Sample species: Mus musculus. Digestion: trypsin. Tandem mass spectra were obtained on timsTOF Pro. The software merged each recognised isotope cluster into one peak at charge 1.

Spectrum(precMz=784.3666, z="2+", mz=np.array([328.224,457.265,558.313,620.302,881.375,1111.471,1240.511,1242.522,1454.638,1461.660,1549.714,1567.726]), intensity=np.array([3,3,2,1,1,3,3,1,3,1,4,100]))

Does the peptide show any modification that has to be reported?
Yes; hydroxyisobutyrylation on K2 and carbamidomethylation on C6.

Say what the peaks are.
ion	m/z
b2	328.22
b3	457.27
b4	558.31
y5	620.30
y7	881.38
y9	1111.47
y10	1240.51
y11	1454.64
precursor	1567.73

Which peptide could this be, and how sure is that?
IK[hydroxyisobutyryl]ETEC[Carbamidomethyl]TSTQER
Estimated confidence: 90%

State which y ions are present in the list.
y5, y7, y9, y10 and y11.